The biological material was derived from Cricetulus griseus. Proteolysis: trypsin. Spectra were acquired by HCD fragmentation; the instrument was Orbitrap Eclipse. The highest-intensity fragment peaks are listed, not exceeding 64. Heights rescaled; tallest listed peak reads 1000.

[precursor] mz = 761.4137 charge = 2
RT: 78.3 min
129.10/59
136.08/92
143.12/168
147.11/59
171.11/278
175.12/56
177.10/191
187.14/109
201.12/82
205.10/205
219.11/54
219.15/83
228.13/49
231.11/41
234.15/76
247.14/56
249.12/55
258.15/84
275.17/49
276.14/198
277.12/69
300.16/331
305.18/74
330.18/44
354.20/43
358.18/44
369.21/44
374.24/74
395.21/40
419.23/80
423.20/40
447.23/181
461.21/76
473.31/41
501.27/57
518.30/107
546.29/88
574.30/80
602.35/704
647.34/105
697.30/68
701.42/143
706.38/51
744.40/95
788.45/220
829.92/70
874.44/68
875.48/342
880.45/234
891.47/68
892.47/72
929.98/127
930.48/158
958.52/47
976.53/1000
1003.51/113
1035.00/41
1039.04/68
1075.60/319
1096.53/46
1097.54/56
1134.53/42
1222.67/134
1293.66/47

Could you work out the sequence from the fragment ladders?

Precursor (2+) at m/z 761.4137: neutral mass 1520.813 Da.

y ladder as read from the C-terminus, with water plus a proton (19.018) as the base:
y1 147.11: +128.09 = K
y2 234.15: +87.04 = S
y3 305.18: +71.03 = A
y? 602.35: +297.17 = a gap, left open
y? 701.42: +99.07 = V
y? 788.45: +87.03 = S
y? 875.48: +87.03 = S
y? 976.53: +101.05 = T
y? 1075.60: +99.07 = V
y? 1222.67: +147.07 = F
MH+ exceeds the last y ion by 299.15, corresponding to perhaps L/I + W (order unknown)

Reading the b ions from the N-terminus, with a proton (1.007) as the start:
b2 171.11: +170.10 = perhaps A + V, or G + L/I (order unknown)
b3 300.16: +129.05 = E
b4 447.23: +147.07 = F
b5 546.29: +99.06 = V
b6 647.34: +101.05 = T

These steps get as far as (170.10 Da)EFVTSSV(297.17 Da)ASK, leaving the gaps open.

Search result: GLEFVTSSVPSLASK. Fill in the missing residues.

170.10: GL, 170.106 by calculation
297.17: PSL, 297.169 by calculation
Calculated mass 1520.809 Da; observed 1520.813 Da.

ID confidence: very strong
Interpreted peaks: 129.10 -> y1-H2O | 143.12 -> a2 | 147.11 -> y1 | 171.11 -> b2 | 201.12 -> internal VT | 219.15 -> internal FV-CO | 234.15 -> y2 | 247.14 -> internal FV | 249.12 -> internal EF-CO | 277.12 -> internal EF | 300.16 -> b3 | 305.18 -> y3 | 369.21 -> internal PSLA | 419.23 -> a4 | 447.23 -> b4 | 518.30 -> a5 | 546.29 -> b5 | 602.35 -> y6 | 647.34 -> b6 | 701.42 -> y7 | 788.45 -> y8 | 875.48 -> y9 | 958.52 -> y10-H2O | 976.53 -> y10 | 1075.60 -> y11 | 1222.67 -> y12
Another precursor seems to contribute: DLHMEAPESSYQFGIIGNDR (3+), giving 175.12 -> y1 | 461.21 -> y4 | 574.30 -> y5 | 697.30 -> b6 | 744.40 -> y7 | 891.47 -> y8